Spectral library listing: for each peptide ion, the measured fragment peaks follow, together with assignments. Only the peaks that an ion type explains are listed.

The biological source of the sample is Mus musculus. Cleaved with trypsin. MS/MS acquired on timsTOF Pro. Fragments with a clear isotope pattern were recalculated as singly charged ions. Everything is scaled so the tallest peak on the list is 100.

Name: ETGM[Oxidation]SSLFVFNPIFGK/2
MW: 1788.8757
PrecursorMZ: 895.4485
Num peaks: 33
270.107 2 b3-18
333.189 1 y3-18
351.201 21 y3
417.141 13 b4-18
435.151 7 b4
464.287 3 y4
504.174 10 b5-18
522.183 5 b5
561.338 54 y5
591.205 13 b6-18
609.216 7 b6
658.350 3 y6-17
675.382 35 y6
704.290 21 b7-18
722.303 15 b7
822.449 50 y7
841.370 3 a8
851.357 13 b8-18
869.367 12 b8
921.517 50 y8
950.430 8 b9-18
968.435 11 b9
1068.586 47 y9
1097.499 5 b10-18
1115.505 3 b10
1181.666 11 y10
1229.544 2 b11
1268.696 5 y11
1355.725 3 y12
1422.661 2 b13-17
1559.785 8 y14
1660.837 4 y15
1789.875 100 p
Conf.: 0.99

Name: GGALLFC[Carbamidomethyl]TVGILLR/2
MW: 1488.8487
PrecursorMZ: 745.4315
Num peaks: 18
271.176 11 y2-17
299.169 18 b4
384.259 14 y3-17
401.286 8 y3
514.369 3 y4
531.328 8 a6
559.323 7 b6
571.391 37 y5
670.460 15 y6
691.359 2 a7
719.354 3 b7
771.507 32 y7
919.469 3 b9
931.536 82 y8
976.495 2 b10
1078.605 100 y9
1191.689 25 y10
1304.767 3 y11
Conf.: 0.99

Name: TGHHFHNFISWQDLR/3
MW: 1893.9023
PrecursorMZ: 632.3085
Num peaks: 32
275.122 1 internal HH
288.201 8 y2
296.133 1 b3
375.204 3 internal NFI
403.230 4 y3
407.181 2 b7-18^2+
433.192 3 b4
514.258 5 y4-17
531.286 14 y4
689.325 7 a6
717.320 9 b6
717.366 26 y5
804.397 100 y6
831.362 34 b7
852.382 1 b14-17^2+
897.434 1 y14^2+
899.460 1 y7-18
917.480 27 y7
950.435 29 a8
978.428 53 b8
1063.518 30 a9
1064.548 6 y8
1073.504 7 b9-18
1091.514 15 b9
1178.547 7 b10
1364.633 4 b11
1462.723 5 y11
1582.749 2 y12-17
1589.706 2 b13-18
1599.773 16 y12
1736.844 5 y13
1894.906 89 p
Conf.: 0.99